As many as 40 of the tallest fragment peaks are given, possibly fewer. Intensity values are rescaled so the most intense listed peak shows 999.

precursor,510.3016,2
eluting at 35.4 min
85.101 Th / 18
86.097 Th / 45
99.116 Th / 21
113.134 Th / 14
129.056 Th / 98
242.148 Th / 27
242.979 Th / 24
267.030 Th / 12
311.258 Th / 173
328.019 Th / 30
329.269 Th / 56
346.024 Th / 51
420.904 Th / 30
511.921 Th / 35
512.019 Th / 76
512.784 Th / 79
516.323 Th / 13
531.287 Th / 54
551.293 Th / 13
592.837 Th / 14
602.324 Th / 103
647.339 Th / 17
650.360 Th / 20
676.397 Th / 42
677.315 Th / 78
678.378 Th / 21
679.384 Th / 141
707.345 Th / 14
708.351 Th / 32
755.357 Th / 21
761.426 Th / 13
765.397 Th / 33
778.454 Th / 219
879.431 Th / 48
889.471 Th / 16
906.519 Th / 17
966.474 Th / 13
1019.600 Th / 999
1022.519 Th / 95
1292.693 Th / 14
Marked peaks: 516.323 (y4), 679.384 (y5 +Y), 778.454 (y6 +V), 906.519 (y7 +Q), 242.148 (b2 +IQ), 761.426 (y6-NH3), 1019.600 (prec), 86.097 (imm L/I)
First choice: IQVYVNRK, tentative, 50% or LQVYVNRK, tentative, 50%
Precursor neutral mass: 1018.589 Da

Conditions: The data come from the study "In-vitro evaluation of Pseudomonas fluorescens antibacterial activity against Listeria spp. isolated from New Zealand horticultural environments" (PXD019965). The sample comes from Pseudomonas fluorescens. Cultures grown 24 h in BHI broth, pelleted; whole-cell lysates urea-denatured, cysteines alkylated with iodoacetamide, trypsin digested; nanoLC-MS/MS on TripleTOF 6600 with information-dependent acquisition, ProteinPilot search against UniProt P. fluorescens. Experimental condition: material: cells; medium: BHI broth; time: 24 h growth; extract: whole-cell lysate, tryptic digest. Enzyme used for proteolysis: trypsin. Instrument = TripleTOF 6600.